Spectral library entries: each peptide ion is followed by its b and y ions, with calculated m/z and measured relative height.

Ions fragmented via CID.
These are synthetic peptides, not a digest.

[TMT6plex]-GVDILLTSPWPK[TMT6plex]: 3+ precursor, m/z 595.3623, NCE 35
237.168 | 4 y2 2+
330.208 | 6 y3 2+
376.276 | 62 y1
378.734 | 77 y4 2+
422.250 | 21 y5 2+
472.774 | 13 y6 2+
473.328 | 75 y2
501.287 | 56 b3
529.316 | 12 y7 2+
585.858 | 40 y8 2+
614.371 | 4 b4
642.400 | 10 y9 2+
659.408 | 10 y3
699.913 | 4 y10 2+
727.455 | 8 b5
756.461 | 100 y4
840.539 | 10 b6
843.493 | 6 y5
941.587 | 10 b7
944.540 | 2 y6
1028.619 | 40 b8
1311.751 | 2 b10

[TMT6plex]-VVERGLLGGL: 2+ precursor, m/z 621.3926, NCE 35
189.123 | 2 y2
246.145 | 5 y3
329.239 | 22 b1
343.221 | 4 y7 2+
359.229 | 5 y4
385.740 | 6 b5 2+
428.307 | 25 b2
442.282 | 20 b6 2+
457.277 | 3 y9 2+
472.313 | 3 y5
498.824 | 48 b7 2+
527.335 | 26 b8 2+
529.334 | 6 y6
555.845 | 100 b9 2+
557.350 | 38 b3
685.436 | 24 y7
713.451 | 9 b4
770.472 | 3 b5
814.478 | 13 y8
883.556 | 7 b6
913.547 | 53 y9
996.640 | 7 b7
1053.662 | 2 b8
1110.683 | 2 b9

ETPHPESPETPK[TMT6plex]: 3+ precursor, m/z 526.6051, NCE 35
231.098 | 3 b2
237.168 | 67 y2 2+
287.692 | 26 y3 2+
328.150 | 8 b3
376.276 | 26 y1
400.739 | 10 y5 2+
438.198 | 8 b8 2+
444.255 | 13 y6 2+
465.209 | 5 b4
473.328 | 100 y2
502.720 | 10 b9 2+
508.777 | 49 y7 2+
553.243 | 49 b10 2+
557.303 | 8 y8 2+
574.376 | 10 y3
674.359 | 15 y10 2+
703.419 | 5 y4
778.337 | 8 b7
875.389 | 3 b8
1004.432 | 5 b9
1105.480 | 13 b10

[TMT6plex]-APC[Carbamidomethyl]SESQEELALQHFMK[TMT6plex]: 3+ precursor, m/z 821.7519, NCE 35
301.207 | 19 b1
376.276 | 50 y1
396.225 | 19 y4 2+
507.316 | 56 y2
516.797 | 6 y6 2+
552.315 | 19 y7 2+
558.291 | 12 b3
608.857 | 19 y8 2+
645.323 | 6 b4
654.385 | 94 y3
673.379 | 12 y9 2+
774.365 | 44 b5
791.444 | 100 y4
861.397 | 12 b6
905.436 | 38 b14 2+
919.502 | 31 y5
978.970 | 25 b15 2+
989.456 | 25 b7
1032.586 | 25 y6
1033.498 | 12 y15 2+
1044.490 | 25 b16 2+
1082.024 | 69 y16 2+
1103.623 | 19 y7
1118.499 | 12 b8
1216.707 | 6 y8
1247.541 | 19 b9
1360.625 | 12 b10
1431.662 | 12 b11
1544.746 | 12 b12
1672.805 | 12 b13

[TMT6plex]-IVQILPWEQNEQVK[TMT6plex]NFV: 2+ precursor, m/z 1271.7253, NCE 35
442.323 | 21 b2
570.381 | 68 b3
683.465 | 70 b4
736.456 | 14 y4
796.549 | 100 b5
835.524 | 7 y5
873.954 | 3 y12 2+
893.602 | 4 b6
930.496 | 1 y13 2+
963.582 | 7 y6
987.038 | 1 y14 2+
1079.682 | 6 b7
1082.630 | 25 b14 2+
1092.625 | 4 y7
1100.602 | 1 y16 2+
1139.652 | 24 b15 2+
1206.668 | 11 y8
1208.724 | 21 b8
1334.727 | 11 y9
1336.783 | 6 b9
1450.826 | 3 b10
1463.769 | 8 y10
1579.868 | 4 b11
1649.849 | 7 y11
1707.927 | 4 b12
1746.901 | 86 y12
1806.995 | 6 b13
1859.985 | 15 y13
1973.069 | 4 y14

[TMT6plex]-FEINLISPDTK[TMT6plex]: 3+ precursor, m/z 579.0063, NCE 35
345.205 | 81 y4 2+
376.276 | 15 y1
377.239 | 3 b1
388.721 | 100 y5 2+
445.263 | 6 y6 2+
477.323 | 16 y2
501.805 | 2 y7 2+
506.281 | 2 b2
558.827 | 7 y8 2+
592.350 | 14 y3
619.365 | 2 b3
689.403 | 78 y4
733.408 | 13 b4
776.435 | 56 y5
846.492 | 34 b5
889.519 | 3 y6
959.576 | 37 b6
1046.608 | 34 b7

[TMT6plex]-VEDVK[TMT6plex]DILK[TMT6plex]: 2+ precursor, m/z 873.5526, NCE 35
329.239 | 8 b1
359.239 | 5 y4 2+
376.276 | 70 y1
458.281 | 8 b2
489.360 | 35 y2
515.321 | 2 b5 2+
537.868 | 9 y5 2+
572.834 | 6 b6 2+
573.308 | 94 b3
587.402 | 65 y6 2+
602.444 | 100 y3
629.376 | 19 b7 2+
644.916 | 13 y7 2+
672.377 | 20 b4
685.918 | 18 b8 2+
709.437 | 14 y8 2+
717.471 | 20 y4
1029.635 | 23 b5
1074.729 | 18 y5
1144.661 | 100 b6
1173.797 | 46 y6
1257.745 | 22 b7
1288.824 | 11 y7
1370.830 | 30 b8
1417.867 | 13 y8

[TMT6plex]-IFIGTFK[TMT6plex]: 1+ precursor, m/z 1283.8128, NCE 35
376.276 | 9 y1
490.323 | 21 b2
523.344 | 17 y2
603.407 | 27 b3
624.392 | 13 y3
660.428 | 17 b4
681.413 | 47 y4
761.476 | 26 b5
794.497 | 30 y5
908.544 | 26 b6
941.566 | 100 y6

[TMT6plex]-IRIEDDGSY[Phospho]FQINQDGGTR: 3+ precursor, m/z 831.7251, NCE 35
250.181 | 1 b2 2+
276.167 | 2 y2
306.723 | 2 b3 2+
317.151 | 1 y6 2+
343.254 | 4 b1
371.245 | 9 b4 2+
390.210 | 25 y4
428.758 | 26 b5 2+
486.272 | 100 b6 2+
499.355 | 3 b2
505.237 | 9 y5
514.782 | 6 b7 2+
558.298 | 8 b8 2+
568.278 | 3 y10 2+
612.439 | 2 b3
633.295 | 8 y6
679.813 | 6 b9 2+
689.793 | 3 y11 2+
733.309 | 4 y12 2+
741.482 | 6 b4
747.338 | 38 y7
753.347 | 24 b10 2+
761.820 | 6 y13 2+
817.377 | 42 b11 2+
819.333 | 30 y14 2+
856.509 | 6 b5
860.422 | 29 y8
873.919 | 13 b12 2+
876.847 | 7 y15 2+
930.940 | 17 b13 2+
941.368 | 1 y16 2+
971.536 | 15 b6
988.481 | 14 y9
994.969 | 8 b14 2+
997.910 | 6 y17 2+
1028.557 | 1 b7
1052.483 | 35 b15 2+
1075.961 | 6 y18 2+
1080.994 | 2 b16 2+
1115.589 | 3 b8
1135.549 | 11 y10
1160.028 | 9 b18 2+
1358.619 | 2 b9
1378.579 | 1 y11
1465.611 | 1 y12
1505.688 | 8 b10
1522.632 | 20 y13
1637.659 | 5 y14